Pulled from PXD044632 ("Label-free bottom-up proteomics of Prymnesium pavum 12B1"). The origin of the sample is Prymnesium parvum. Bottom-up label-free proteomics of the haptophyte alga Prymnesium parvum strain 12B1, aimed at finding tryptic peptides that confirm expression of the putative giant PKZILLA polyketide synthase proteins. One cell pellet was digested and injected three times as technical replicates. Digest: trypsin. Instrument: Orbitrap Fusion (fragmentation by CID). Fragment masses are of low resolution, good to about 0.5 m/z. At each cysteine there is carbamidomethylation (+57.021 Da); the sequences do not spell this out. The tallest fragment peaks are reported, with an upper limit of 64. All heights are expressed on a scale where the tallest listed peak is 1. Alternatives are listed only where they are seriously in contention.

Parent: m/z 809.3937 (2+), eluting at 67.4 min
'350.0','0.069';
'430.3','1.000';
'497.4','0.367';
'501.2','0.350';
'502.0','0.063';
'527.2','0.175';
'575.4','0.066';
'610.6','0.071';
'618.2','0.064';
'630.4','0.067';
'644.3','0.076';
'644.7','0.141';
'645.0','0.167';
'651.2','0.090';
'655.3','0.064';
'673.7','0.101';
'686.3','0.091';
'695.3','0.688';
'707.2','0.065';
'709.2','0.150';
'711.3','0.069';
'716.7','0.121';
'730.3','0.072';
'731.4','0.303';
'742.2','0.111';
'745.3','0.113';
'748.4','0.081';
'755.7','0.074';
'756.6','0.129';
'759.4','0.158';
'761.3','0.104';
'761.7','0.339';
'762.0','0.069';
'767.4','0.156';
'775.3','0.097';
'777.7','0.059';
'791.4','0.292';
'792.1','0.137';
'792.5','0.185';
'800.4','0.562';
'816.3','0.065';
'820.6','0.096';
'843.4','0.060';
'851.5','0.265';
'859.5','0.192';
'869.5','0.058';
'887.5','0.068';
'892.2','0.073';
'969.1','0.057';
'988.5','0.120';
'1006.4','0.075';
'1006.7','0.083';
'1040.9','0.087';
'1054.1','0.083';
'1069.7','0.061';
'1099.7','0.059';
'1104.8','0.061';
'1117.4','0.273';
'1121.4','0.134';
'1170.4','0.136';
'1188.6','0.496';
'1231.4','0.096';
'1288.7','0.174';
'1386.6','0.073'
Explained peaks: {"y4": 430.3, "y5": 501.2, "y6": 630.4, "y12++": 645.0, "y13++": 695.3, "y7": 731.4, "b7": 759.4, "precursor-H2O++": 800.4, "y8": 859.5, "b8-H2O": 869.5, "b8": 887.5, "b9": 988.5, "y9": 1006.4, "b11": 1188.6, "y12": 1288.7, "b13": 1386.6}
Proposed peptide: DITGPQFQTEAPTGR
Est. probability: 0.99
Formula: C69H108N20O25; Calculated monoisotopic mass: 1616.7794 Da; Precursor error: -4.1 ppm; Matched intensity: 45%; Bonds covered: 9 of 14; Taxon: Prymnesium parvum